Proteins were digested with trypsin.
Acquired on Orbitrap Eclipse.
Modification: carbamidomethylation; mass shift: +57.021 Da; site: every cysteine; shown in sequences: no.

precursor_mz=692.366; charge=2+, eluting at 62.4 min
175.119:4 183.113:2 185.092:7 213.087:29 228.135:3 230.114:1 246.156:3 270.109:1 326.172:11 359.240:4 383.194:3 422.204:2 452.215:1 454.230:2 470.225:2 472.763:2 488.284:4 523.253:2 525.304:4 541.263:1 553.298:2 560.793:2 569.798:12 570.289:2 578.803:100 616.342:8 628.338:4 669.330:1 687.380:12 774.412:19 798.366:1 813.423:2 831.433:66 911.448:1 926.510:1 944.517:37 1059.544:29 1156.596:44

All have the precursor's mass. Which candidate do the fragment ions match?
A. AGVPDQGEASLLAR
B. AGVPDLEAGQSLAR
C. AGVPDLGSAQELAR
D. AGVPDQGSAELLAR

AGVPDLGSAQELAR, option C. b and y ions with a match: 10 for A, 12 for B, 16 for C and 10 for D.

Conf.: 99%
Assigned peaks:
175.119: y1
185.092: internal-PD-28
213.087: internal-PD
228.135: b3
246.156: y2
326.172: internal-PDL
359.240: y3
383.194: internal-PDLG
422.204: b5-18
470.225: internal-PDLGS
472.763: y9^2+
488.284: y4
525.304: a6
541.263: internal-PDLGSA
553.298: b6
569.798: y11-18^2+
570.289: y11-17^2+
578.803: y11^2+
616.342: y5
628.338: y12^2+
687.380: y6
774.412: y7
813.423: y8-18
831.433: y8
926.510: y9-18
944.517: y9
1059.544: y10
1156.596: y11